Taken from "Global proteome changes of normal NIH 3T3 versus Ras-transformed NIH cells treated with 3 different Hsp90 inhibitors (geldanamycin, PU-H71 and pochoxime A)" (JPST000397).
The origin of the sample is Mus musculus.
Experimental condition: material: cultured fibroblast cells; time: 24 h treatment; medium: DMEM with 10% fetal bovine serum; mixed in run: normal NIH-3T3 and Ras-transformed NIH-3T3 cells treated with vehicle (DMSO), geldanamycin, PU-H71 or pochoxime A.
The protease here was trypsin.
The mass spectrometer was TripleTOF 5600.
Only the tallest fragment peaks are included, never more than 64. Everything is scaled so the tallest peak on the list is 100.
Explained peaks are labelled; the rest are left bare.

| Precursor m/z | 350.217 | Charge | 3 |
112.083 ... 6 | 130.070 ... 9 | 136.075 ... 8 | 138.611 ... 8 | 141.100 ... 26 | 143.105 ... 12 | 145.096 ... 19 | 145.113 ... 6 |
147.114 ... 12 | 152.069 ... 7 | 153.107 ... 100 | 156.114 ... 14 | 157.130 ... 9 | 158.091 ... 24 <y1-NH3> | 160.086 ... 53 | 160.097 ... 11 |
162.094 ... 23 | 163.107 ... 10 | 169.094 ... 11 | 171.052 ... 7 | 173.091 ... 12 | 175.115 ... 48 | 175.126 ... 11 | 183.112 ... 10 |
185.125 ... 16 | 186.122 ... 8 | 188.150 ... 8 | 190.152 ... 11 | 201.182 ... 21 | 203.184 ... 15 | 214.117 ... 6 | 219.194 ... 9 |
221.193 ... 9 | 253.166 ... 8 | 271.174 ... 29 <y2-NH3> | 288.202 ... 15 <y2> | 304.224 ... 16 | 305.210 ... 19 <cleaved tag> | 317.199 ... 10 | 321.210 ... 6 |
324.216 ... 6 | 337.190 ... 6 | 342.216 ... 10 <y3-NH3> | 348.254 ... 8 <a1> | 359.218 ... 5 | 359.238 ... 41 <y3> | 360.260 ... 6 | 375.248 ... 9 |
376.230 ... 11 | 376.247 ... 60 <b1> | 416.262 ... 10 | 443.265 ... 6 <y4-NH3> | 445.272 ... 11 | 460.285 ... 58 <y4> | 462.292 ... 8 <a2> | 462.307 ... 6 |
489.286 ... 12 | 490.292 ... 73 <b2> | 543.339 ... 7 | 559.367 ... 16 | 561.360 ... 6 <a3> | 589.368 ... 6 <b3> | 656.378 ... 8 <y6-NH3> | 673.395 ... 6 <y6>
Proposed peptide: [+304.2054]-ANVTAIR (confidence 99%)
Calculated monoisotopic mass: 1047.6343 Da | Explained intensity: 35% | Bond coverage: 5 of 6 | Protein match: T-complex protein 1 subunit gamma (Cct3, P80318)